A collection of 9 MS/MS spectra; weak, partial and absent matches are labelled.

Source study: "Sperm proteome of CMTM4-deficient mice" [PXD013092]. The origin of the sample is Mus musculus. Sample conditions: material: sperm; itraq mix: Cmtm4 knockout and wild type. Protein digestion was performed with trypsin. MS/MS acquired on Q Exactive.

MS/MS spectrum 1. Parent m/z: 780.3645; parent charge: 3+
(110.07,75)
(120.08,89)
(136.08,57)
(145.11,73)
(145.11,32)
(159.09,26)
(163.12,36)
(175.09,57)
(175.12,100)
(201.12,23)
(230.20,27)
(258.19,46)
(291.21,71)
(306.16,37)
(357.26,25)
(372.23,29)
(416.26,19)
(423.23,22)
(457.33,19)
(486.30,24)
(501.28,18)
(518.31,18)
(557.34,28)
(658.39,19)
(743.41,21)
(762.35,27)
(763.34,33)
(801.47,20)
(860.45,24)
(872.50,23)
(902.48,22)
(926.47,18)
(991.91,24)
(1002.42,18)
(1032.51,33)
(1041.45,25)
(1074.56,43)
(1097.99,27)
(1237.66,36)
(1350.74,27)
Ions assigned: y1 at 175.12, F immonium at 120.08, tag ion at 145.11, b4 at 557.34, b2 at 357.26, b3 at 486.30, b6 at 743.41, y3 at 416.26, b9-H2O at 926.47
Matches:
  [iTRAQ4plex]-VLEAADGSGIFDEDEDDLQR with an M+1 precursor [80%]
  something else [20%]

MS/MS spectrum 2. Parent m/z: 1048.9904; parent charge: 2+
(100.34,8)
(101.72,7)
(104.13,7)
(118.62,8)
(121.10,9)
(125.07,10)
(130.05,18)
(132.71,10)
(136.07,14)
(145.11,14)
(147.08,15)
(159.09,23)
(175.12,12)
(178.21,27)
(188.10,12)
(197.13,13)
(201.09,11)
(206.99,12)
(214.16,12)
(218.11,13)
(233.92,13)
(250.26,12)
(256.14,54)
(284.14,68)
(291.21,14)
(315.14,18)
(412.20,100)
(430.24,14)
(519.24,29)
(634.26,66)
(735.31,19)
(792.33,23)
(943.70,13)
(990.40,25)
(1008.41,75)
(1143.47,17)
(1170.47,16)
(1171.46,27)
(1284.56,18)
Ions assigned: internal PWQ at 412.20, b8 at 1008.41, internal PW at 284.14, b4 at 634.26, internal PW-CO at 256.14, b3 at 519.24, b9 at 1171.46, b8-H2O at 990.40, W immonium at 159.09, b6 at 792.33, b5 at 735.31, internal WQ at 315.14, y1-NH3 at 130.05, b10 at 1284.56, a9 at 1143.47, y1 at 147.08, Y immonium at 136.07, tag ion at 145.11, y2 at 218.11, y2-NH3 at 201.09
Matches:
  [iTRAQ4plex]-MNEDTGTDYLAPWQLAQ [99%]
PTMs: an iTRAQ 4-plex tag on the N-terminus
Monoisotopic mass: 2095.9643 Da
Error: +0.9 ppm

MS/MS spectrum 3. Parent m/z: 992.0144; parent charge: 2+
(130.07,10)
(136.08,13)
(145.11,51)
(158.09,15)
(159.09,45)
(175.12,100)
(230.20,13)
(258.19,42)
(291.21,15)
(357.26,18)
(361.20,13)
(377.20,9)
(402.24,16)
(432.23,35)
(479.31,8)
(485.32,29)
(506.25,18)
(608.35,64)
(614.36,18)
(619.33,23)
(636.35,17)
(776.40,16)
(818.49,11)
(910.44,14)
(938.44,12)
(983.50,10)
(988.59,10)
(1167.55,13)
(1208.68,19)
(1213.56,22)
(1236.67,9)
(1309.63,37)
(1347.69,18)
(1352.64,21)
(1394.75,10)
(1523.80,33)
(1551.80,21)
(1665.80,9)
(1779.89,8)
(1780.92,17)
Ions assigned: y1 at 175.12, a4 at 608.35, tag ion at 145.11, W immonium at 159.09, b1 at 258.19, y3 at 432.23, a12 at 1523.80, b3 at 485.32, b12 at 1551.80, a10 at 1208.68, b2 at 357.26, y11 at 1347.69, b4 at 636.35, y1-NH3 at 158.09, a1 at 230.20, Y immonium at 136.08, y2 at 361.20, p-NH3 2+ at 983.50, b10 at 1236.67
Matches:
  [iTRAQ4plex]-IVQEPLGLGYWEAWR and a sodium ion in place of a proton (+21.982 Da), position not fixed by the fragments [90%]

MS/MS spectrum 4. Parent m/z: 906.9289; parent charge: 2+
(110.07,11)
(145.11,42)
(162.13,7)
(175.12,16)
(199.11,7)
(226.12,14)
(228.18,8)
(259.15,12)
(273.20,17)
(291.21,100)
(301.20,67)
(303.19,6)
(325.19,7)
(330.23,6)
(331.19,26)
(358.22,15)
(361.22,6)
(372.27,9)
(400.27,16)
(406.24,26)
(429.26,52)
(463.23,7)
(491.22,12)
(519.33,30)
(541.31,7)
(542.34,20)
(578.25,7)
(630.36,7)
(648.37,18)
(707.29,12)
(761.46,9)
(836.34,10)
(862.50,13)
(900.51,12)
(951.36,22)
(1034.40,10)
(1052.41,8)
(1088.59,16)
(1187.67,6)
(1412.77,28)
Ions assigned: y1 at 291.21, tag ion at 145.11, y3 at 519.33, b1 at 331.19, y2 at 406.24, b6 at 951.36, y4 at 648.37, y1-H2O at 273.20, y6 at 862.50, b4 at 707.29, b2 at 491.22, b5 at 836.34, b7-H2O at 1034.40, y5 at 761.46, b7 at 1052.41, y4-H2O at 630.36, a2 at 463.23, b3 at 578.25, a1 at 303.19
Matches:
  [iTRAQ4plex]-WC[Carbamidomethyl]SEEDTLELDK[iTRAQ4plex] [99%]
PTMs: an iTRAQ 4-plex tag on the N-terminus, carbamidomethylation on C2 and an iTRAQ 4-plex tag on K12
Monoisotopic mass: 1811.8491 Da
Error: -3.2 ppm

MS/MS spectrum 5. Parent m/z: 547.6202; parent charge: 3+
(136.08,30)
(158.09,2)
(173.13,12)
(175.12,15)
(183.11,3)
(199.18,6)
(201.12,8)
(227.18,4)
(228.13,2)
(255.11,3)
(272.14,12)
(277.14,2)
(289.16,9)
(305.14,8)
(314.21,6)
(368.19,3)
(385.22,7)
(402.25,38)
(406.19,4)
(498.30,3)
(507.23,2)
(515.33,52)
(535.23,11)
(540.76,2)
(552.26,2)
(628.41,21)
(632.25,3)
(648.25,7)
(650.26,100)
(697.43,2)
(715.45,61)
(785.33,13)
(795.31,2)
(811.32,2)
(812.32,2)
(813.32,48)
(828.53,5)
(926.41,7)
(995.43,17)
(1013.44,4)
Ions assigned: b4 at 650.26, y6 at 715.45, y4 at 515.33, b5 at 813.32, y3 at 402.25, Y immonium at 136.08, y5 at 628.41, b7-H2O at 995.43, y1 at 175.12, a5 at 785.33, internal LS-CO at 173.13, y2-NH3 at 272.14, b3 at 535.23, y2 at 289.16, b1 at 305.14, internal LS at 201.12, b6 at 926.41, y3-NH3 at 385.22, internal LSL at 314.21, internal LI-CO at 199.18, y7 at 828.53, b2 at 406.19, b7 at 1013.44, internal LI at 227.18, y4-NH3 at 498.30, b4-H2O at 632.25, internal LS-H2O at 183.11, y1-NH3 at 158.09, a1 at 277.14, y6-H2O at 697.43, a3 at 507.23, b5-H2O at 795.31, internal LN at 228.13
Matches:
  [iTRAQ4plex]-C[Carbamidomethyl]TEDYLSLILNR [99%]
PTMs: an iTRAQ 4-plex tag on the N-terminus and carbamidomethylation on C1
Monoisotopic mass: 1639.8361 Da
Error: +1.6 ppm

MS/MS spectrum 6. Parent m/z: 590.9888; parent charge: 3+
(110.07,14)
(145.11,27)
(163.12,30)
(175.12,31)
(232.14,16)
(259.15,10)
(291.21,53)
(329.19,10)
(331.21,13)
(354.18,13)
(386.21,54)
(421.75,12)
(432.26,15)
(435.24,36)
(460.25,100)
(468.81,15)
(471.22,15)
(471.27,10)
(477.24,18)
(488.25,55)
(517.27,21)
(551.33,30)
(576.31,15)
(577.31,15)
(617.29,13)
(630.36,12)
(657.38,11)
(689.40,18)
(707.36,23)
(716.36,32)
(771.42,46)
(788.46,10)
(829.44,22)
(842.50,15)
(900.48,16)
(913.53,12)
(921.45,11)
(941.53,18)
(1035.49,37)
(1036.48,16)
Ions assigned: y4 at 488.25, b6 2+ at 386.21, b6 at 771.42, y6 at 716.36, y1 at 175.12, tag ion at 145.11, y7 at 829.44, b8 at 941.53, y8 at 900.48, y4-NH3 at 471.22, y5 at 617.29, a8 at 913.53, b5 at 657.38, b8 2+ at 471.27, b5 2+ at 329.19
Matches:
  [iTRAQ4plex]-RVGAENVAIVEPSER with an M+1 precursor [90%]
PTMs: an iTRAQ 4-plex tag on the N-terminus
Monoisotopic mass: 1768.9553 Da

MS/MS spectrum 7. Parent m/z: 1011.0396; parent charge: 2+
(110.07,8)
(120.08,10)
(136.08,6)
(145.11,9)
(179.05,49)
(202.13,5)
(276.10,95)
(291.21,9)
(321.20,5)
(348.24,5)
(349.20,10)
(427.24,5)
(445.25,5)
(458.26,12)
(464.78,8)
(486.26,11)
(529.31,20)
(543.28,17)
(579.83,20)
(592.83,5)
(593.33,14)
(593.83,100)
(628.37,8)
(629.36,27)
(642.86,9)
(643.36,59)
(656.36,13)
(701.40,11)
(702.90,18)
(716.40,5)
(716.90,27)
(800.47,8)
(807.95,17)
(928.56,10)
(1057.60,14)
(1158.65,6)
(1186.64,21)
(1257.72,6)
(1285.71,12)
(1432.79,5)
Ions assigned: b8 2+ at 593.83, y2 at 276.10, b9 2+ at 643.36, y1 at 179.05, b10 2+ at 716.90, b8 at 1186.64, b7 2+ at 529.31, b12-H2O 2+ at 807.95, b4 at 543.28, b7 at 1057.60, b5 at 656.36, b9 at 1285.71, a3 at 458.26, b3 at 486.26, b2 at 349.20, b6 at 928.56, F immonium at 120.08, tag ion at 145.11, a5 at 628.37, H immonium at 110.07, a8 at 1158.65, a9 at 1257.72, b10 at 1432.79, b1 at 202.13, a2 at 321.20
Matches:
  [iTRAQ4plex]-GFHGIK[iTRAQ4plex]EEVFLSIPC[Carbamidomethyl] [99%]
PTMs: an iTRAQ 4-plex tag on the N-terminus, an iTRAQ 4-plex tag on K6 and carbamidomethylation on C15
Monoisotopic mass: 2020.0696 Da
Error: -2.4 ppm

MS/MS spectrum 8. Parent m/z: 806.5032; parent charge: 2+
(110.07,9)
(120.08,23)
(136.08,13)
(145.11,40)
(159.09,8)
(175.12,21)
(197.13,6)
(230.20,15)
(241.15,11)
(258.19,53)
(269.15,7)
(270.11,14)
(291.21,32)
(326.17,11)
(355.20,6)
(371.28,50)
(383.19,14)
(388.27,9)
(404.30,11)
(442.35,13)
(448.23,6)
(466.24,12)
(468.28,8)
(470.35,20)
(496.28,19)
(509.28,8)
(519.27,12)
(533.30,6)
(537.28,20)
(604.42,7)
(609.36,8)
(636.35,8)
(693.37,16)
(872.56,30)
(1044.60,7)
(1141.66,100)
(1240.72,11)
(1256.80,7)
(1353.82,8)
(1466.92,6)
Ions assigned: y11 at 1141.66, b1 at 258.19, b2 at 371.28, tag ion at 145.11, y8 at 872.56, y1 at 175.12, b3 at 470.35, internal PGDLL at 496.28, a1 at 230.20, internal PGDL at 383.19, internal PGD at 270.11, a3 at 442.35, y12 at 1240.72, internal PGDLLI at 609.36, y13 at 1353.82, y10 at 1044.60, internal VP at 197.13, y5 at 533.30
Matches:
  [iTRAQ4plex]-LLVPGDLLILTGSR with an M+1 precursor [99%]
PTMs: an iTRAQ 4-plex tag on the N-terminus
Monoisotopic mass: 1609.9889 Da

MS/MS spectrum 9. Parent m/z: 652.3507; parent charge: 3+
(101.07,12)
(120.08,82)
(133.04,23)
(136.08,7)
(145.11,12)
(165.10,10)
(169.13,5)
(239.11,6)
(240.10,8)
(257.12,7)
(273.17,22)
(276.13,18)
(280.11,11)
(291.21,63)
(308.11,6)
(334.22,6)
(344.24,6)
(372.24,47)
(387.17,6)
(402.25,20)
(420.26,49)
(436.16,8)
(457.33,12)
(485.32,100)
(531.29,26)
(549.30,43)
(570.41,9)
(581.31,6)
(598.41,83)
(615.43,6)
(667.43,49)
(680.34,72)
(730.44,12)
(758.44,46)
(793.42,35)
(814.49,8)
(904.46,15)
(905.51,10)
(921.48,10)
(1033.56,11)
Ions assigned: b3 at 485.32, b4 at 598.41, F immonium at 120.08, y4 at 680.34, y1 at 291.21, y2 at 420.26, b2 at 372.24, b5 at 758.44, y3 at 549.30, y5 at 793.42, y3-H2O at 531.29, C(cam) immonium at 133.04, b1 at 273.17, y2-H2O at 402.25, internal FQ at 276.13, y6-NH3 at 904.46, a3 at 457.33, tag ion at 145.11, a5 at 730.44, Q immonium at 101.07, b7 at 1033.56, internal C[Carbamidomethyl]F-CO at 280.11, b6 at 905.51, y6 at 921.48, a4 at 570.41, internal C[Carbamidomethyl]FQ at 436.16, internal QQ at 257.12, a2 at 344.24, internal C[Carbamidomethyl]F at 308.11
Matches:
  [iTRAQ4plex]-QVLLC[Carbamidomethyl]FQQLMEEK[iTRAQ4plex] with an M+1 precursor [99%]
PTMs: an iTRAQ 4-plex tag on the N-terminus, carbamidomethylation on C5 and an iTRAQ 4-plex tag on K13
Monoisotopic mass: 1953.0307 Da